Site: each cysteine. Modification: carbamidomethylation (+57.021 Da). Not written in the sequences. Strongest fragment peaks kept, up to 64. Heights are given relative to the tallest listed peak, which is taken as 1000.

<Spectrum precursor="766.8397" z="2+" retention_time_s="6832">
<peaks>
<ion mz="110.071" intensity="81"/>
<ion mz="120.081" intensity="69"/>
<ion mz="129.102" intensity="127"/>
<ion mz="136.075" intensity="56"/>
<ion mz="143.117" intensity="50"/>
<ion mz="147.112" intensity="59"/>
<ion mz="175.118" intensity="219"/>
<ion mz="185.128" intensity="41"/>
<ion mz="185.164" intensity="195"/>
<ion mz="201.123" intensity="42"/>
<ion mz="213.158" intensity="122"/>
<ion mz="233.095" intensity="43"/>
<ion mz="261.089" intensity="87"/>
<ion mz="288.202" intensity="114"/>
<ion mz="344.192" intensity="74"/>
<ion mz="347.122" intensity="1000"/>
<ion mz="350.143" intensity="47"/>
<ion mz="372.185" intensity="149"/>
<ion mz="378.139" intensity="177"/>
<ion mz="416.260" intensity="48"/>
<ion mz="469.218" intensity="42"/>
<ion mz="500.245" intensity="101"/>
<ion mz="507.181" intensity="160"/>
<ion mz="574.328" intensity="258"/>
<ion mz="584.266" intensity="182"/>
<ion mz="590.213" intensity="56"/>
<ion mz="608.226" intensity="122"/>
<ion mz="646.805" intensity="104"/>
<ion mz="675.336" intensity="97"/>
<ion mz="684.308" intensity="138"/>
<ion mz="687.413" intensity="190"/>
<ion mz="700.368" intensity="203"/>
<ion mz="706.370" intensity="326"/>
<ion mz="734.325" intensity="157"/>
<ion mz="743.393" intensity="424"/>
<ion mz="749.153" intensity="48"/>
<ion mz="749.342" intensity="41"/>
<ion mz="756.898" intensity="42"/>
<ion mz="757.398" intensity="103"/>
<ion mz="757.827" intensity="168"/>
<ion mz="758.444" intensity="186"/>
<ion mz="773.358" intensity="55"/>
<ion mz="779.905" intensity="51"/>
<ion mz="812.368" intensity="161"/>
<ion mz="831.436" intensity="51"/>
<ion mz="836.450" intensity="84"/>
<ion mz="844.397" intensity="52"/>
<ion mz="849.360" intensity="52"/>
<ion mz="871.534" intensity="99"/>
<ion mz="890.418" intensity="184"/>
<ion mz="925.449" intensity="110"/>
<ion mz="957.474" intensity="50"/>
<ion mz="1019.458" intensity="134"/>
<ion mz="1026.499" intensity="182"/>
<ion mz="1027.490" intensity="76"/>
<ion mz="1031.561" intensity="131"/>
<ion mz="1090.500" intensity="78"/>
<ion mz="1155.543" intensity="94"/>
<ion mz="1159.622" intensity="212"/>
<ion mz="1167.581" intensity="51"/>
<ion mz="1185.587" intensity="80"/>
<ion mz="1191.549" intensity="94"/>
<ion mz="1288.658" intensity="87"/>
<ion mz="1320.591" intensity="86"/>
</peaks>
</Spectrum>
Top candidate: (-17.03)-QEHETLQSQYMR
Assignment confidence: 99%
PTMs: cyclisation to pyroglutamate on the N-terminus
Chemical formula: C64H97N19O23S
Error: -5.0 ppm
Matched intensity: 24%
Measured neutral mass: 1531.665 Da
Residues the ladder does not order: Q1-E2, S8-Q9, Y10-M11
Marked peaks: {"y1": 175.118, "y3": 469.218, "y5": 684.308, "y6": 812.368, "y7": 925.449, "y8": 1026.499, "y9": 1155.543, "y10++": 646.805, "b3": 378.139, "b4": 507.181, "b5": 608.226, "b7": 849.360, "b5-H2O": 590.213, "a3": 350.143, "parent-H2O++": 757.827, "immonium H": 110.071, "immonium Y": 136.075}

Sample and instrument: Sample details: organism: Synechococcus; treatment: cyanophage infection. Cleavage enzyme: trypsin. Fragmentation by HCD; spectra measured on Q Exactive.